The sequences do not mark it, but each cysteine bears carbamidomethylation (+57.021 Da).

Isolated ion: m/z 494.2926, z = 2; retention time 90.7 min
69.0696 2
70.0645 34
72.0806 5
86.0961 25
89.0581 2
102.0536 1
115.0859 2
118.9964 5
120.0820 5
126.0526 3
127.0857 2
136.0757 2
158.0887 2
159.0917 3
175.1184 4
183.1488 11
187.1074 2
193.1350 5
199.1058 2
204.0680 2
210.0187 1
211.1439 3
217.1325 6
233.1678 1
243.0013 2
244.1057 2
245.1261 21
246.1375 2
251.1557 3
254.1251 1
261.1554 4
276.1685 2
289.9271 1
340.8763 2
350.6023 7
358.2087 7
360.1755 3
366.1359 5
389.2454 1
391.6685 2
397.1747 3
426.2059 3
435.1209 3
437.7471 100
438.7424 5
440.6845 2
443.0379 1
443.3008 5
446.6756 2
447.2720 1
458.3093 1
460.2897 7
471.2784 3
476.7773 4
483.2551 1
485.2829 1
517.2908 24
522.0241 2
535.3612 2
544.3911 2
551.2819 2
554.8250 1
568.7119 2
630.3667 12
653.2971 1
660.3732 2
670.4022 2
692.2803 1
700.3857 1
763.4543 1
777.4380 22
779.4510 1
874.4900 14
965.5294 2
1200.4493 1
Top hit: IPFLGWVR, 99%
Theoretical neutral mass: 986.5702 Da | Bond coverage: 5 of 7 | Protein: Signal peptidase (sec11, I3R0I7) | Position in protein: 209-216 | Species: Haloferax mediterranei
Annotated peaks: 437.75 y7++; 70.06 immonium P; 86.10 immonium L/I; 517.29 y4; 777.44 y6; 245.13 int. PF; 874.49 y7; 630.37 y5; 183.15 a2; 358.21 b3; 217.13 int. PF-CO; 193.14 b2-H2O; 120.08 immonium F; 72.08 immonium V; 175.12 y1; 159.09 immonium W; 211.14 b2; 244.11 int. GW; 485.28 precursor-H2O++

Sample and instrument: Species: Haloferax mediterranei ATCC 33500. Sample conditions: strain: R-4 (ATCC 33500); material: membrane fraction (detergent micelles); genotype: wild type; treatment: anaerobic with 50 mM nitrate (denitrifying); time: 6 days anaerobic incubation; medium: 20% salt water with 0.5% yeast extract; extract: Triton X-100 solubilised membrane proteins; method: reversed-phase peptide LC, positive ESI QTOF, Auto MS/MS. Digestion was done with trypsin. Fragmentation type: CID.